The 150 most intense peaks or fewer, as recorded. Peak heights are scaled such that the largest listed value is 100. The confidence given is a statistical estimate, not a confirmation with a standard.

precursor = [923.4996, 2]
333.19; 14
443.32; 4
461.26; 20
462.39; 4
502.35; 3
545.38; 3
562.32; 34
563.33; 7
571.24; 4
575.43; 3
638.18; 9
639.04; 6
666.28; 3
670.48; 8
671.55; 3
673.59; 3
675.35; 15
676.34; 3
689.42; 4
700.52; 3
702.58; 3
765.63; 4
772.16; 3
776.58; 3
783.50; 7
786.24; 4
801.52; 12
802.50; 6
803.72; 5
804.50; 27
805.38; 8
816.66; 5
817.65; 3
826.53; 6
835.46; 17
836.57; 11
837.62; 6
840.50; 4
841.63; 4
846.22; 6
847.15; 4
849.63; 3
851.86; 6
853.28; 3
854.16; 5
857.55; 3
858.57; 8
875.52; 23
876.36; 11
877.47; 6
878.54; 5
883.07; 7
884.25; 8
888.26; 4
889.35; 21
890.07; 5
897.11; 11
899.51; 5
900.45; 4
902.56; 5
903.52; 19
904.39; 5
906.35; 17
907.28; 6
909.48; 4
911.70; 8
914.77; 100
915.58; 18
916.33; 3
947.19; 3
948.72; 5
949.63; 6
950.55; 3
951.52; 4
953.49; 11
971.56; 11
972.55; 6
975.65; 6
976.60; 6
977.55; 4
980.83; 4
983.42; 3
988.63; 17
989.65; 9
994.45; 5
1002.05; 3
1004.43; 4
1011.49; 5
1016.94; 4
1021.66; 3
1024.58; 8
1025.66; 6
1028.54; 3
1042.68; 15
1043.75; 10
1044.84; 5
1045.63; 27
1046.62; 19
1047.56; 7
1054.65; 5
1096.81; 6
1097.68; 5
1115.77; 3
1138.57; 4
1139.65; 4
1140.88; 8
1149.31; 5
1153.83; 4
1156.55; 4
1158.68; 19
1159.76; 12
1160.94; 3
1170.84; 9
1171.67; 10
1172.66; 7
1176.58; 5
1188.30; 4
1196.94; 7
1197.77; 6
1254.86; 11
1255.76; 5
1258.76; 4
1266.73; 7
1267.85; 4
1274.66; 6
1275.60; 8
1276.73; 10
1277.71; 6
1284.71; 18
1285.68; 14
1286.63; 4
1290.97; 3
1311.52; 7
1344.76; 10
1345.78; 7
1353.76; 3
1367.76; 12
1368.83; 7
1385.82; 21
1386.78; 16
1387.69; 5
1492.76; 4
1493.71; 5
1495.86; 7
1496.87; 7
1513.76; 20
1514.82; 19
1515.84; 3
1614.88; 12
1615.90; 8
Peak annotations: 333.19 y3, 461.26 y4, 562.32 y5, 675.35 y6, 804.50 y7, 875.52 y8, 988.63 y9, 1045.63 y10, 1158.68 y11, 1344.76 y13, 502.35 b5, 801.52 b8, 858.57 b9, 971.56 b10, 1042.68 b11, 1171.67 b12, 1284.71 b13, 1385.82 b14, 1513.76 b15, 1614.88 b16, 1028.54 y10-NH3, 783.50 b8-H2O, 840.50 b9-H2O, 953.49 b10-H2O, 1024.58 b11-H2O, 1266.73 b13-H2O, 1367.76 b14-H2O, 1495.86 b15-H2O, 914.77 parent-H2O++, 462.39 y4 M+1, 563.33 y5 M+1, 676.34 y6 M+1, 802.50 b8 M+1, 805.38 y7 M+1, 876.36 y8 M+1, 972.55 b10 M+1, 989.65 y9 M+1, 1025.66 b11-H2O M+1, 1043.75 b11 M+1, 1046.62 y10 M+1, 1159.76 y11 M+1, 1172.66 b12 M+1, 1267.85 b13-H2O M+1, 1285.68 b13 M+1, 1345.78 y13 M+1, 1368.83 b14-H2O M+1, 1386.78 b14 M+1, 1514.82 b15 M+1, 1615.90 b16 M+1
Proposed peptides:
- DSSLVSVIGLAELTQTGR | 99%
Molecular formula: C78H136N22O29
Theoretical neutral mass: 1844.9844 Da
Precursor mass error: +0.2 ppm
Share of listed intensity explained: 54%
Backbone bonds with an ion: 11 of 17
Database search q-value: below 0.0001
Order taken from the database: D1-V5, S6-V7, G17-R18

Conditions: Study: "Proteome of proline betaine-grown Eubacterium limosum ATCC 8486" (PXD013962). Taxonomy: Eubacterium limosum. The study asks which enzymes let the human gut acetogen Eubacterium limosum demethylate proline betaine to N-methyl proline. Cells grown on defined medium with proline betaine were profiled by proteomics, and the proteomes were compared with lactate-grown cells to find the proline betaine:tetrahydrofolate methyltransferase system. Experimental condition: strain: ATCC 8486; material: cells; medium: defined medium with 50 mM proline betaine; treatment: growth substrate proline betaine. Cleavage enzyme: trypsin. The spectra were recorded on Orbitrap Fusion. Fragments were measured at unit resolution, so match them within 0.5 m/z.